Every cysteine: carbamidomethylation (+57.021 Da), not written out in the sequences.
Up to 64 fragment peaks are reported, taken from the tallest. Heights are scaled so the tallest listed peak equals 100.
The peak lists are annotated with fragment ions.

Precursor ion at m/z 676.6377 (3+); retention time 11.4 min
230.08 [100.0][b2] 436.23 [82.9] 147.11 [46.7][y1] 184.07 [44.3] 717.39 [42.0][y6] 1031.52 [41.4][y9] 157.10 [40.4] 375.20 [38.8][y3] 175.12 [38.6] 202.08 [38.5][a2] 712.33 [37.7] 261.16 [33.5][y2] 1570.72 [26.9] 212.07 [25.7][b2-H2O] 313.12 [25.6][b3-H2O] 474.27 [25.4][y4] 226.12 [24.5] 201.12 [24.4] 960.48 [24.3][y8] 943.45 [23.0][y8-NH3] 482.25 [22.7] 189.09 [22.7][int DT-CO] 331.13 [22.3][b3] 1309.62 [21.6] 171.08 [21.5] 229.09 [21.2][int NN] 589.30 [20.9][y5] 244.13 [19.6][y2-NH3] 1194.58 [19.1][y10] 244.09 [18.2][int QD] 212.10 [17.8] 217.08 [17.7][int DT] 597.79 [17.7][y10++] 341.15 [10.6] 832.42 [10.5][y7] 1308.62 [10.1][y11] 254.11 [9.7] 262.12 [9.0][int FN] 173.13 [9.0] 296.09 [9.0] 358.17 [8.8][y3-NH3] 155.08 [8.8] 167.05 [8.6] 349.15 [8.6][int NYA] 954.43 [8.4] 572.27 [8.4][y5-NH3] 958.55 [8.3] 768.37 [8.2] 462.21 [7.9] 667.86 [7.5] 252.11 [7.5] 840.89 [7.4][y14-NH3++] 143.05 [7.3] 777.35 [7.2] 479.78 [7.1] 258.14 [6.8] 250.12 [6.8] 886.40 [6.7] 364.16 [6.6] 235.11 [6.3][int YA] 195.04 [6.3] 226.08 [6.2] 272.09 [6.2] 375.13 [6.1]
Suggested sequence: NDTQFNNYAQDKDVNNK
Match confidence: 0.99
Modifications: none
Elemental formula: C84H126N26O33
Monoisotopic mass: 2026.8981 Da
Precursor error: -3.3 ppm
Share of listed intensity explained: 55%
Backbone bonds with an ion: 13 of 16
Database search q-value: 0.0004
From protein: Uncharacterized protein (PF3D7_1469800, Q8IKD9)
Location: 151-167
Protein's organism: Plasmodium falciparum
Stretches of unproven order: N1-D2, Q4-N6

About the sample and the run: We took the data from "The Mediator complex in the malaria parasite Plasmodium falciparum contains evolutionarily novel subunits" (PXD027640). The sample was prepared from Plasmodium falciparum 3D7. Experimental condition: strain: 3D7; genotype: PfMed31 HA-tagged; treatment: bait: PfMed31-HA. Digestion of the proteins employed trypsin. MS/MS acquired on Q Exactive.